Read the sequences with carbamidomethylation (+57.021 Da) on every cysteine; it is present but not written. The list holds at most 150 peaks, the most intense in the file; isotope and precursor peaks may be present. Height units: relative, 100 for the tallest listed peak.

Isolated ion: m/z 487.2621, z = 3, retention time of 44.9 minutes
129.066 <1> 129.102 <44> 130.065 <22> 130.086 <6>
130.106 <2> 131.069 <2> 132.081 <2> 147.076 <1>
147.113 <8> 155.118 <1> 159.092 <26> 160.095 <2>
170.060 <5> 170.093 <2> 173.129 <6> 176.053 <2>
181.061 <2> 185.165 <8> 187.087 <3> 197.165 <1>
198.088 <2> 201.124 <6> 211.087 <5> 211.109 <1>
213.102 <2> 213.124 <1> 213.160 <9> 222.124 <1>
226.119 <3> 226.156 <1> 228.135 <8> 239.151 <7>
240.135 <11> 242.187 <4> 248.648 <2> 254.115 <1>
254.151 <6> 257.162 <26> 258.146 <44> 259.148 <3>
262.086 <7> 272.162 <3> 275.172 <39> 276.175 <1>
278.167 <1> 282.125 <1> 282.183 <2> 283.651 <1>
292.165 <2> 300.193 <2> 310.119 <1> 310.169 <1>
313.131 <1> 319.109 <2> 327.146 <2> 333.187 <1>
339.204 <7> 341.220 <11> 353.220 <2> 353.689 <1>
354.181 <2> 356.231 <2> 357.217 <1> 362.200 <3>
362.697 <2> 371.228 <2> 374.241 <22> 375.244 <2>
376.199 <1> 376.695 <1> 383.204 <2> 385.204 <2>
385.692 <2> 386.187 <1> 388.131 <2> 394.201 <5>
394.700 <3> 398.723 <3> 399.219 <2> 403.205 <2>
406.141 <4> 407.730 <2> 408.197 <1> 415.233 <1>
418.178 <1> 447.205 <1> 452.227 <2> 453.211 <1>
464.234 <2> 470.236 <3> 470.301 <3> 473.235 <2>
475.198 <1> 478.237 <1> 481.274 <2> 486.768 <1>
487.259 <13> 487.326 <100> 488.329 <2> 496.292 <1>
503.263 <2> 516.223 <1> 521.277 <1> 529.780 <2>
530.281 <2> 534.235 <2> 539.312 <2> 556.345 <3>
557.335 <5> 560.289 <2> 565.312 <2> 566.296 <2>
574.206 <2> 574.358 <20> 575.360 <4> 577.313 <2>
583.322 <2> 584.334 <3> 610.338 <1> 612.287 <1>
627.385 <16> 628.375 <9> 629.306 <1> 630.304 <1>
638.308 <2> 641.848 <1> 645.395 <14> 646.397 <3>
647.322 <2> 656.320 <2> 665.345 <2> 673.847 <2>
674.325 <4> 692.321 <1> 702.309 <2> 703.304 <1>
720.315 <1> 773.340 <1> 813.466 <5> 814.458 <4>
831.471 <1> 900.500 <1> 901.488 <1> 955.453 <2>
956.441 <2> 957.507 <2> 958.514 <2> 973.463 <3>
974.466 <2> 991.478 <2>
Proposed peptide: IKNM(ox)GS(-h2o)WASLVQK
Confidence: very low
Other possibilities: IKNM(ox)GSWAS(-h2o)LVQK, very low
Neutral mass: 1458.764 Da
Marked peaks for the first candidate: y1 at 147.113, y2 at 275.172, y3 at 374.241, y5 at 574.358, y6 at 645.395, y7 at 831.471, y8 at 900.500, y12++ at 673.847, b2 at 242.187, b3 at 356.231, b4 at 503.263, b5 at 560.289, b6 at 629.306, b7++ at 408.197, b9 at 973.463, y1-H2O at 129.102, y1-NH3 at 130.086, y2-H2O at 257.162, y2-NH3 at 258.146, y3-NH3 at 357.217, y4-NH3 at 470.301, y5-H2O at 556.345, y5-NH3 at 557.335, y6-H2O at 627.385, y6-NH3 at 628.375, y7-H2O at 813.466, y7-NH3++ at 407.730, y12-CH4SO++ at 641.848, b3-NH3 at 339.204, b5-CH4SO at 496.292, b6-CH4SO at 565.312, b6-NH3 at 612.287, b9-H2O at 955.453, b9-NH3 at 956.441, internal SL-CO at 173.129, internal LV-CO at 185.165, internal SL at 201.124, internal LV at 213.160, internal VQ at 228.135, internal ASL-H2O at 254.151, internal NM(ox) at 262.086, internal ASL at 272.162, internal SLV-H2O at 282.183, internal SLV at 300.193, internal GS(-h2o)W at 313.131, internal NM(ox)G at 319.109, internal S(-h2o)WA at 327.146, internal LVQ at 341.220, internal ASLV at 371.228, internal NM(ox)GS(-h2o) at 388.131, internal KNM(ox)G at 447.205, imm(W) at 159.092, y1-H2O isotope at 130.106, imm(W) isotope at 160.095, y2-NH3 isotope at 259.148, y2 isotope at 276.175, y3 isotope at 375.244, y5 isotope at 575.360, y6 isotope at 646.397, b9 isotope at 974.466

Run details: The biological material was derived from Homo sapiens. Sample conditions: strain: HEK293T; material: Myc-BRD4 immunoprecipitate gel band; genotype: overexpression of Myc-BRD4. The protease used was trypsin. Setup: Orbitrap Fusion Lumos, HCD.